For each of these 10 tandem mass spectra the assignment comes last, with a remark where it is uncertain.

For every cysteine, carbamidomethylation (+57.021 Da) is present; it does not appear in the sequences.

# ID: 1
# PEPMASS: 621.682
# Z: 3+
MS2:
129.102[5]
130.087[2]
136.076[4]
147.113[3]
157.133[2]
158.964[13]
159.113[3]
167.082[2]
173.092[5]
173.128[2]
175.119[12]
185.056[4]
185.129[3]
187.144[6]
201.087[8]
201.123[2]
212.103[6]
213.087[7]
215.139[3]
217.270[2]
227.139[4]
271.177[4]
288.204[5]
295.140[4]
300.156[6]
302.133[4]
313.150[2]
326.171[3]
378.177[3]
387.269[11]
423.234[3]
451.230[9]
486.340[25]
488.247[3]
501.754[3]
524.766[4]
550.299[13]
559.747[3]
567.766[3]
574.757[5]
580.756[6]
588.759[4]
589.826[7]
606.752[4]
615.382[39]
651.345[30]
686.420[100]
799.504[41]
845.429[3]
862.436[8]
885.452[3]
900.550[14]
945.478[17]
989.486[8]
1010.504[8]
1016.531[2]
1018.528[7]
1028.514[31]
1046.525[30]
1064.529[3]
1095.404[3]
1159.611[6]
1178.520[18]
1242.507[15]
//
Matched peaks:
* 175.119 = y1
* 288.204 = y2
* 387.269 = y3
* 486.340 = y4
* 615.382 = y5
* 686.420 = y6
* 799.504 = y7
* 900.550 = y8
* 201.087 = b2
* 451.230 = b4
* 550.299 = b5
* 651.345 = b6
* 862.436 = b8
* 1064.529 = b10
* 271.177 = y2-NH3
* 945.478 = b9-H2O
* 1046.525 = b10-H2O
* 1159.611 = b11-H2O
* 173.092 = a2
* 423.234 = a4
* 157.133 = internal-IA-CO
* 173.128 = internal-VT-CO
* 185.129 = internal-IA
* 187.144 = internal-TI-CO
* 201.123 = internal-VT
* 212.103 = internal-PN
* 215.139 = internal-TI
* 295.140 = internal-TPN-H2O
* 300.156 = internal-AEV
* 313.150 = internal-TPN
Proposed peptide: AEIHVTPNTTIAEVVLR
P(correct): 0.99
Measured neutral mass: 1862.024 Da

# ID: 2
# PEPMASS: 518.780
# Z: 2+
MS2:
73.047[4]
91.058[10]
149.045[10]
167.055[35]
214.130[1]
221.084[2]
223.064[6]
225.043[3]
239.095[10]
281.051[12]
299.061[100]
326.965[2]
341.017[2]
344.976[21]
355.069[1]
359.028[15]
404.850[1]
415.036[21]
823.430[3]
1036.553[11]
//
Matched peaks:
* 823.430 = y7
* 214.130 = b2
* 1036.553 = parent
Proposed peptide: GRPPEEVPR
P(correct): 0.60
Measured neutral mass: 1035.545 Da

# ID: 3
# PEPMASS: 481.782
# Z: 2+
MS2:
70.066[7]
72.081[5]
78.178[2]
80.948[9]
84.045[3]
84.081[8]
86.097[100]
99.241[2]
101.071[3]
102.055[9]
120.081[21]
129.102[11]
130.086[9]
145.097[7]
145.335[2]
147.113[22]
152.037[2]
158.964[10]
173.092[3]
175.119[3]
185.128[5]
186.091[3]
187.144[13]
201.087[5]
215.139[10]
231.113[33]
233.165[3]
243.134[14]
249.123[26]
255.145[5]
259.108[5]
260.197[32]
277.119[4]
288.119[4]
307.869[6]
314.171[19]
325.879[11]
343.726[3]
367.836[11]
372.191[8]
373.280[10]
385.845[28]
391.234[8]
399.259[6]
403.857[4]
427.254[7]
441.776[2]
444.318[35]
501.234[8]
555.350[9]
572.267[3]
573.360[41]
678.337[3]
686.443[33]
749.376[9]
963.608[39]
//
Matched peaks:
* 147.113 = y1
* 260.197 = y2
* 373.280 = y3
* 444.318 = y4
* 573.360 = y5
* 686.443 = y6
* 343.726 = y6++
* 277.119 = b2
* 129.102 = y1-H2O
* 130.086 = y1-NH3
* 555.350 = y5-H2O
* 259.108 = b2-H2O
* 372.191 = b3-H2O
* 501.234 = b4-H2O
* 572.267 = b5-H2O
* 102.055 = a1
* 249.123 = a2
* 173.092 = internal-EA-CO
* 185.128 = internal-AI
* 201.087 = internal-EA
* 215.139 = internal-LE-CO
* 243.134 = internal-LE
* 314.171 = internal-LEA
* 427.254 = internal-LEAI
* 84.045 = imm(E-H2O)
* 84.081 = imm(K-NH3)
* 86.097 = imm(L/I)
* 120.081 = imm(F)
Proposed peptide: EFLEAILK
P(correct): 0.99
Measured neutral mass: 961.549 Da

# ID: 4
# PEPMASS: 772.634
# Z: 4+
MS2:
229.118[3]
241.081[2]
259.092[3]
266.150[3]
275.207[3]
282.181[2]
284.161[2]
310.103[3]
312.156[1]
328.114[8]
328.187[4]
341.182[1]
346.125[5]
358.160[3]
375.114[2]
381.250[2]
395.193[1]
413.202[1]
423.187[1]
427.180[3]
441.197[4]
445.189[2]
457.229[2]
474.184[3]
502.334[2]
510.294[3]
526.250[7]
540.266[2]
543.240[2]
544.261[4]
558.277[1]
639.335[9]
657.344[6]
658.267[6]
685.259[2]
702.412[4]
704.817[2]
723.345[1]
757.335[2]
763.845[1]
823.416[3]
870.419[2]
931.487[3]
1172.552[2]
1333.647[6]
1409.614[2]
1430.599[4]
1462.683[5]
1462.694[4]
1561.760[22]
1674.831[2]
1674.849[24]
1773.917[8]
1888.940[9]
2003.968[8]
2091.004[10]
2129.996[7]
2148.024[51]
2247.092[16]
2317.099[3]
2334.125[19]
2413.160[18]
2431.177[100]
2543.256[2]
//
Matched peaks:
* 275.207 = y2
* 502.334 = y4
* 702.412 = y6
* 931.487 = y8
* 1333.647 = y11
* 1462.694 = y12
* 1561.760 = y13
* 1674.849 = y14
* 1773.917 = y15
* 1888.940 = y16
* 2003.968 = y17
* 2091.004 = y18
* 2148.024 = y19
* 2247.092 = y20
* 2334.125 = y21
* 2431.177 = y22
* 328.187 = b3
* 457.229 = b4
* 544.261 = b5
* 657.344 = b6
* 723.345 = y12-NH3++
* 2129.996 = y19-H2O
* 2317.099 = y21-NH3
* 2413.160 = y22-H2O
* 526.250 = b5-H2O
* 639.335 = b6-H2O
* 823.416 = b8-H2O
* 229.118 = internal-VE
* 241.081 = internal-EE-H2O
* 259.092 = internal-EE
* 266.150 = internal-PSV-H2O
* 284.161 = internal-PSV
* 328.114 = internal-EES-H2O
* 341.182 = internal-PSVG
* 346.125 = internal-EES
* 358.160 = internal-VEE
* 375.114 = internal-GSDD
* 445.189 = internal-VEES
* 543.240 = internal-PSVGSD
Proposed peptide: VVEESIPSVGSDDVIVECNKNDAEQVKK
P(correct): 0.99
Measured neutral mass: 3086.507 Da

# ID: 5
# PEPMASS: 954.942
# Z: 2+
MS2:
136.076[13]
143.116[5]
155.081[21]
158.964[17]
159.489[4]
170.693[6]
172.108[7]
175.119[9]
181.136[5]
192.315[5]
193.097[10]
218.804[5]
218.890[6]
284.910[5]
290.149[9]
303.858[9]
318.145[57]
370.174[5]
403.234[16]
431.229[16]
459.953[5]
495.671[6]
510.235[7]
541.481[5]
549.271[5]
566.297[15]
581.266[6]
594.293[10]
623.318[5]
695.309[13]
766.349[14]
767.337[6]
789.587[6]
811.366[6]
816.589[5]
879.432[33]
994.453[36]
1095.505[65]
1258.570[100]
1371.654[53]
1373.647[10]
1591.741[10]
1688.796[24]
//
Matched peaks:
* 175.119 = y1
* 581.266 = y4
* 695.309 = y5
* 766.349 = y6
* 879.432 = y7
* 994.453 = y8
* 1095.505 = y9
* 1258.570 = y10
* 1371.654 = y11
* 1591.741 = y13
* 1688.796 = y14
* 318.145 = b3
* 193.097 = a2
* 290.149 = a3
* 155.081 = internal-PG
* 431.229 = internal-PGYL
* 594.293 = internal-PGYLY
* 136.076 = imm(Y)
Proposed peptide: GYPGYLYTDLANNYER
P(correct): 0.99
Measured neutral mass: 1907.869 Da

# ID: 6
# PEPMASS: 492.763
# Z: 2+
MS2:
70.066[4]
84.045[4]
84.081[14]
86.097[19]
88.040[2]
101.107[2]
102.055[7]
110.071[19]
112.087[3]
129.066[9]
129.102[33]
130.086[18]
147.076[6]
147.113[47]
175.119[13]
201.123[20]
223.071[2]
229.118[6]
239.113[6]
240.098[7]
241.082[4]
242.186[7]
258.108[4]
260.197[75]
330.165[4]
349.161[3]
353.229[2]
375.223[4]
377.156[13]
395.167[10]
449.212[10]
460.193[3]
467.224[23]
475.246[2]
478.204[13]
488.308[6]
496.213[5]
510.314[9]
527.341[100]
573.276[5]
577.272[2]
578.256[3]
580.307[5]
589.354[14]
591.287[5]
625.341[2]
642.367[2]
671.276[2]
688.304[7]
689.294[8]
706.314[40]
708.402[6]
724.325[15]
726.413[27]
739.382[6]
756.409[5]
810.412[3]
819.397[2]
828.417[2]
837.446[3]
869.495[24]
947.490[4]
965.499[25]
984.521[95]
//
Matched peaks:
* 175.119 = y1
* 527.341 = y4
* 642.367 = y5
* 756.409 = y6
* 869.495 = y7
* 229.118 = b2
* 810.412 = b7
* 510.314 = y4-NH3
* 625.341 = y5-NH3
* 739.382 = y6-NH3
* 88.040 = a1
* 201.123 = a2
* 984.521 = parent
* 353.229 = internal-PVR
* 70.066 = imm(P)
* 86.097 = imm(L/I)
* 112.087 = imm(R-NH3)
Proposed peptide: DINDPVRR
P(correct): 0.90
Measured neutral mass: 983.511 Da
Further peaks fit a co-eluting peptide: EQHTLDIK, 2+, precursor 492.26. Ions: y1 147.113, b2 258.108, y2 260.197, y3 375.223, b3 395.167, y4 488.308, b4 496.213, y5 589.354, b6 724.325, y6 726.413

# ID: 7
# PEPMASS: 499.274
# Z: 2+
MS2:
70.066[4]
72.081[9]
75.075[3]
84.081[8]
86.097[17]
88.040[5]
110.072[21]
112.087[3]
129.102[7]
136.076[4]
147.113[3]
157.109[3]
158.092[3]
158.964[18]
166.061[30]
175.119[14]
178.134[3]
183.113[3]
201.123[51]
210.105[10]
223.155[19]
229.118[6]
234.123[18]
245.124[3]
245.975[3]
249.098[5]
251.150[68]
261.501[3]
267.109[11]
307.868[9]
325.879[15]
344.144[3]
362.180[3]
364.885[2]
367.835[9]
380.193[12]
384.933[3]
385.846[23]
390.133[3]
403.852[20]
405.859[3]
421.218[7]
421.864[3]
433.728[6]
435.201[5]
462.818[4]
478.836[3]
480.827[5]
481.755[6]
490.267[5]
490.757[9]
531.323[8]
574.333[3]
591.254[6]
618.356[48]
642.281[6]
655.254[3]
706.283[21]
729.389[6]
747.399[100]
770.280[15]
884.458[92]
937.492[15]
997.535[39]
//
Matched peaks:
* 175.119 = y1
* 531.323 = y5
* 618.356 = y6
* 747.399 = y7
* 884.458 = y8
* 251.150 = b2
* 380.193 = b3
* 157.109 = y1-H2O
* 158.092 = y1-NH3
* 245.124 = y2-NH3
* 729.389 = y7-H2O
* 433.728 = y8-H2O++
* 362.180 = b3-H2O
* 223.155 = a2
* 490.267 = parent-H2O++
* 490.757 = parent-NH3++
* 249.098 = internal-HE-H2O
* 267.109 = internal-HE
* 72.081 = imm(V)
* 86.097 = imm(L/I)
* 110.072 = imm(H)
* 112.087 = imm(R-NH3)
Proposed peptide: LHESGLVSR
P(correct): 0.99
Measured neutral mass: 996.533 Da

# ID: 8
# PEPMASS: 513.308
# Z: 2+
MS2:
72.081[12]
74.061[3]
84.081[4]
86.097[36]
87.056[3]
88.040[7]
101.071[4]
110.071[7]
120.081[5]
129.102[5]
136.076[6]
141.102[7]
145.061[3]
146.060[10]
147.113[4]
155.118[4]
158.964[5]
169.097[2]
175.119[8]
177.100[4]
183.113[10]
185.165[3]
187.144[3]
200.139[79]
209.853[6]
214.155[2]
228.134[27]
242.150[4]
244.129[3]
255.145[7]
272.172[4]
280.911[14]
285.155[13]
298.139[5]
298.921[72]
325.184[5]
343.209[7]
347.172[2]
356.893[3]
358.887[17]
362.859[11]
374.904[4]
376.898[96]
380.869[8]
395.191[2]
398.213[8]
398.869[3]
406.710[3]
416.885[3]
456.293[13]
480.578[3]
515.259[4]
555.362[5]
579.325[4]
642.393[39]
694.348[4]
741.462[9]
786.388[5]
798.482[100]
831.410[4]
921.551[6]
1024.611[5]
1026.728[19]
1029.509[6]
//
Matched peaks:
* 175.119 = y1
* 272.172 = y2
* 343.209 = y3
* 456.293 = y4
* 555.362 = y5
* 642.393 = y6
* 741.462 = y7
* 798.482 = y8
* 228.134 = b2
* 285.155 = b3
* 255.145 = y2-NH3
* 87.056 = a1
* 200.139 = a2
* 141.102 = internal-AP-CO
* 169.097 = internal-AP
* 244.129 = internal-GVS
* 72.081 = imm(V)
* 86.097 = imm(L/I)
Proposed peptide: NIGVSVIAPR
P(correct): 0.99
Measured neutral mass: 1024.601 Da

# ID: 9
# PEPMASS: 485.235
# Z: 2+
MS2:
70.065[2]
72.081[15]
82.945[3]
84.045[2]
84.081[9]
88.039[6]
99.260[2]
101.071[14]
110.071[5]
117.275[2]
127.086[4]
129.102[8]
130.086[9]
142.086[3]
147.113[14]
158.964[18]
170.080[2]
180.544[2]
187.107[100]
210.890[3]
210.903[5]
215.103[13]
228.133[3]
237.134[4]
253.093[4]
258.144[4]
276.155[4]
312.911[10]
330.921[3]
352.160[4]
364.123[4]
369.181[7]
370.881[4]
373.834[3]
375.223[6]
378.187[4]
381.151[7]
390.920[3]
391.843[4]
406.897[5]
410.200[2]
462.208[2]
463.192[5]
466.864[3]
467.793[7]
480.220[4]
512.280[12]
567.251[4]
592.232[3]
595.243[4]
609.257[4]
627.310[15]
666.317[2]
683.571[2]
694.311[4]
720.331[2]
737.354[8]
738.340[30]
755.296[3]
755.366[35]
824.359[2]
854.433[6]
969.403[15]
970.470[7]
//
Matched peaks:
* 147.113 = y1
* 276.155 = y2
* 375.223 = y3
* 512.280 = y4
* 627.310 = y5
* 755.366 = y6
* 378.187 = y6++
* 854.433 = y7
* 215.103 = b2
* 595.243 = b5
* 694.311 = b6
* 129.102 = y1-H2O
* 130.086 = y1-NH3
* 258.144 = y2-H2O
* 737.354 = y6-H2O
* 738.340 = y6-NH3
* 369.181 = y6-H2O++
* 88.039 = a1
* 187.107 = a2
* 567.251 = a5
* 666.317 = a6
* 228.133 = internal-VQ
* 237.134 = internal-HV
* 253.093 = internal-DH
* 352.160 = internal-DHV
* 381.151 = internal-QDH
* 480.220 = internal-VQDH
* 72.081 = imm(V)
* 84.045 = imm(E-H2O)
* 84.081 = imm(K-NH3)
* 101.071 = imm(Q)
* 110.071 = imm(H)
Proposed peptide: DVQDHVEK
P(correct): 0.99
Measured neutral mass: 968.455 Da

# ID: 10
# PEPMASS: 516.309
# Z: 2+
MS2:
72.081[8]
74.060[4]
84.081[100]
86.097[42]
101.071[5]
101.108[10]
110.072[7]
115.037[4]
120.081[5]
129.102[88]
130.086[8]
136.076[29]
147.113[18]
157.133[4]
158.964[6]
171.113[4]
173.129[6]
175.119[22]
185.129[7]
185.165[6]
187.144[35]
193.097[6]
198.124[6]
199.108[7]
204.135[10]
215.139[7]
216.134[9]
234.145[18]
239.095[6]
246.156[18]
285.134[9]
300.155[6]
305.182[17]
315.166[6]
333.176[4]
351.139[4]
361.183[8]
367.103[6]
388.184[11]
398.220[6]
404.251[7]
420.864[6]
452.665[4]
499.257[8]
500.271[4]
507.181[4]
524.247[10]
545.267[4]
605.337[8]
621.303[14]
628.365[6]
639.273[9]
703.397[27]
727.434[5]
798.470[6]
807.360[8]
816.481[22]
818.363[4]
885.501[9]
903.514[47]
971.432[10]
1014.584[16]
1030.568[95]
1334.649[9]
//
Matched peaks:
* 147.113 = y1
* 234.145 = y2
* 305.182 = y3
* 404.251 = y4
* 703.397 = y7
* 816.481 = y8
* 903.514 = y9
* 216.134 = b2
* 628.365 = b6
* 727.434 = b7
* 798.470 = b8
* 885.501 = b9
* 129.102 = y1-H2O
* 130.086 = y1-NH3
* 198.124 = b2-H2O
* 199.108 = b2-NH3
* 101.108 = a1
* 300.155 = internal-IGE
* 72.081 = imm(V)
* 84.081 = imm(K-NH3)
* 86.097 = imm(L/I)
Proposed peptide: KSIGELVASK
P(correct): 0.99
Measured neutral mass: 1030.603 Da

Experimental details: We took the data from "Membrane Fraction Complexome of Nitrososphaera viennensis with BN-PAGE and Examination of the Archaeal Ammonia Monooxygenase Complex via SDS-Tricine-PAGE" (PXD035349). The sample was sourced from Nitrososphaera viennensis EN76. The enzyme used for digestion was trypsin. Note that the instrument was Q Exactive HF. Where isotope peaks gave a fragment's charge, it was converted to its singly charged m/z.